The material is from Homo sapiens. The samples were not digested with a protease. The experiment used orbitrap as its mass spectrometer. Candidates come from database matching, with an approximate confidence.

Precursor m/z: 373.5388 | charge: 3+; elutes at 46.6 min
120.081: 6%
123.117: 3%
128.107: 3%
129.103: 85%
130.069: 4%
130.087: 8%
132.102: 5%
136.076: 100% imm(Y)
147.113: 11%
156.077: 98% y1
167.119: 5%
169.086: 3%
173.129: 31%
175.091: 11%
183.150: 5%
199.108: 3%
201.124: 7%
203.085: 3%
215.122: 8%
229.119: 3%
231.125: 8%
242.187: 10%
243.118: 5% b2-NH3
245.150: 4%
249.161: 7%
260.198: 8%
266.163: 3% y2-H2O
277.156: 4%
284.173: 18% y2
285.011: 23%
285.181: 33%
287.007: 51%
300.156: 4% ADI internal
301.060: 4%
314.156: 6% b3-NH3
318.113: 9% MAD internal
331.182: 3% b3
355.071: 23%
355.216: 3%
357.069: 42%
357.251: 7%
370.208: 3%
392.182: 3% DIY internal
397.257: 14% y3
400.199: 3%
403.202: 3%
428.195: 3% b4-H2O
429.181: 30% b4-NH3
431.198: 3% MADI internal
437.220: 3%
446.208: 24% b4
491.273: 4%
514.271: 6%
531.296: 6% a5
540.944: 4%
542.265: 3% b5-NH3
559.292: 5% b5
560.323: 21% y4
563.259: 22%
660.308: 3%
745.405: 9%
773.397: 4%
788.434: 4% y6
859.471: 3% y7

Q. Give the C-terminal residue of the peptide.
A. H = histidine.

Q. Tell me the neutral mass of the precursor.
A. That works out to 1117.595 Da: (m/z − 1.00728) × 3.

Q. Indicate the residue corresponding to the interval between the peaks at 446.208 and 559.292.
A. The match is leucine or isoleucine (L/I): gap 113.084, residue mass 113.084.

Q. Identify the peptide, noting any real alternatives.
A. KMADIYLKH 99%

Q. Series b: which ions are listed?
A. b3, b4 and b5.

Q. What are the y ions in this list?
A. y1, y2, y3, y4, y6 and y7.

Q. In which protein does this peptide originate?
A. Tetratricopeptide repeat protein 21B (TTC21B, Q7Z4L5), residues 693 to 701.

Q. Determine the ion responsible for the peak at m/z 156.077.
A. m/z 156.077 is identified as y1, representing the last residue (H), charge 1+.